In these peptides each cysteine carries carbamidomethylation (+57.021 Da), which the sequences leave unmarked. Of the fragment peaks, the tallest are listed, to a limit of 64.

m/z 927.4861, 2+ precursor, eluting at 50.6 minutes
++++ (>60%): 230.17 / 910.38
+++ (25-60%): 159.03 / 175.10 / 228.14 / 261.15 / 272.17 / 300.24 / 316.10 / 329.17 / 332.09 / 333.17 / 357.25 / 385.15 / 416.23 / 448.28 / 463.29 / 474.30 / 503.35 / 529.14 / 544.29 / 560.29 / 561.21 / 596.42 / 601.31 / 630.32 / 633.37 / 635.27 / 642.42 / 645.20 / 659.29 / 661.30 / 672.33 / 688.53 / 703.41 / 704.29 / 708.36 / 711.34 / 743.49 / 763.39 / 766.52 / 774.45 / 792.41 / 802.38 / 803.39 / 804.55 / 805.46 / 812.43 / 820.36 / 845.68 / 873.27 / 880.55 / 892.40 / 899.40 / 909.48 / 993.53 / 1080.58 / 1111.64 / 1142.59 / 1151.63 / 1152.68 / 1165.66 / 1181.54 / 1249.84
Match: FGNDPVLHTAVPTMLGGK (probable, 90%)
Molecular formula: C83H132N22O24S | Mass error: +3.8 ppm | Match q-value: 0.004 | Protein match: Uncharacterized protein (Tb07.13M20.300, Q57YB5) | Location: 74-91 | Species: Trypanosoma brucei | Order not fixed by the main ion series: F1-V6, T9-A10, P12-L15, G16-K18
Marked peaks:
- y3, 261.15
- y4-NH3, 357.25
- b4-H2O, 416.23
- a5, 503.35
- b6, 630.32
- y7, 703.41
- b7, 743.49
- y8, 802.38
- b8, 880.55
- y11, 1111.64
- b11, 1151.63

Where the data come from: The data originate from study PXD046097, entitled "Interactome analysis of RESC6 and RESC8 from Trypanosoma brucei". The biological source of the sample is Trypanosoma brucei. Recorded for this sample: strain: procyclic form 29-13; material: mitochondrial extract; extract: streptavidin pulldown of biotinylated proteins; genotype: RESC6-TurboID, RESC14 RNAi. The protease here was trypsin. The instrument in this experiment was Orbitrap Fusion Lumos; ions were fragmented by HCD. Fragment m/z values are accurate only to about 0.5.